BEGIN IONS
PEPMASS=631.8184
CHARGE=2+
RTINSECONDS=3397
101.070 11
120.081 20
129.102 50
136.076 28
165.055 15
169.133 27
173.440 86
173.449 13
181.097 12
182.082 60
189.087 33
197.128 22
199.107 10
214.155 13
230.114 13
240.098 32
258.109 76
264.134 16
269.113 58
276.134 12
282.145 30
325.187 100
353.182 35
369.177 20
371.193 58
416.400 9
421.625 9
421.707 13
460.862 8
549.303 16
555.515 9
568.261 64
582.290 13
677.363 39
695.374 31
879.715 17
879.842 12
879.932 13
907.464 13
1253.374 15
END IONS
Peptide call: QEIPVQPTTSY (prob. 99%)
PTMs: none
Monoisotopic mass: 1261.6190 Da
Share of listed intensity explained: 64%
Backbone bonds with an ion: 5 of 10
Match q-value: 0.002
Protein: Endoribonuclease Dicer (DICER1, Q9UPY3)
Position in protein: 1207-1217
Fragment matches: a1+ at 101.070; imm(Y) at 136.076; internal-PV-CO at 169.133; internal-PT-H2O at 181.097; y1+ at 182.082; internal-TS at 189.087; internal-PV at 197.128; internal-PT at 199.107; a2+ at 230.114; b2-H2O+ at 240.098; b2+ at 258.109; y2+ at 269.113; internal-PVQ at 325.187; b3-H2O+ at 353.182; b3+ at 371.193; b5-H2O+ at 549.303; y5+ at 568.261; b6-H2O+ at 677.363; b6+ at 695.374

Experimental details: Source organism: Homo sapiens. These peptides were analyzed without prior protease digestion. Mass spectrometer: Orbitrap Fusion.